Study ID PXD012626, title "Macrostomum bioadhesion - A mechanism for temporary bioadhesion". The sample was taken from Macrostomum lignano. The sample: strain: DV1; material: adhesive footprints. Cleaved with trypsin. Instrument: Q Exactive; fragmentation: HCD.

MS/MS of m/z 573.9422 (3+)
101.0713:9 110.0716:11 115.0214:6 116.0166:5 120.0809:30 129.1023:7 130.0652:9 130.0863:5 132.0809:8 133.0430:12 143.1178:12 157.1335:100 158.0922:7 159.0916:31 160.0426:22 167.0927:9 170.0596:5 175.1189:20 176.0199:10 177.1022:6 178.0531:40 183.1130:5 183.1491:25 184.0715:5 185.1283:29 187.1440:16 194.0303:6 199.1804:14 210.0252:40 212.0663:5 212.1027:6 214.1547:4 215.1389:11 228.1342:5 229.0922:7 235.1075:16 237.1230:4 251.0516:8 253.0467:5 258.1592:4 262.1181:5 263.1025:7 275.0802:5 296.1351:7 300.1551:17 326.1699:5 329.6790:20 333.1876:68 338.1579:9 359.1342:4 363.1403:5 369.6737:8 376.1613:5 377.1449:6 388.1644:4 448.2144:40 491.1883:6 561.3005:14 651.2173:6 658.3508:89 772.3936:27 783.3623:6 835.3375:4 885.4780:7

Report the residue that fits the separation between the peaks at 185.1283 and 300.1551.
It works out to 115.0268, which fits aspartate (D) (residue mass 115.0269).

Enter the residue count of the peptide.
The peptide has 15 residues.

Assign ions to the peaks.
[(157.1335, "a2"), (658.3508, "y6"), (333.1876, "y3"), (448.2144, "y4"), (120.0809, "imm F"), (185.1283, "b2"), (772.3936, "y7"), (329.6790, "y6 2+"), (175.1189, "y1"), (300.1551, "b3"), (235.1075, "internal DF-CO"), (561.3005, "y5"), (133.0430, "imm C(cam)"), (158.0922, "y1-NH3"), (263.1025, "internal DF"), (229.0922, "internal NN"), (885.4780, "y8"), (212.1027, "internal NP"), (377.1449, "internal DFN"), (491.1883, "internal DFNN"), (376.1613, "internal FNN"), (326.1699, "internal PID"), (275.0802, "internal NC[Carbamidomethyl]"), (262.1181, "internal FN"), (228.1342, "internal LN"), (835.3375, "b7"), (388.1644, "internal NC[Carbamidomethyl]L"), (258.1592, "y2-H2O")]

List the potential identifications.
AIDFNNC[Carbamidomethyl]LNPIDGTR, probability 99%

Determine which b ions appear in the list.
b2, b3 and b7.

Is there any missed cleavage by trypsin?
Zero.

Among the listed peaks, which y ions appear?
y1, y3, y4, y5, y6, y7 and y8.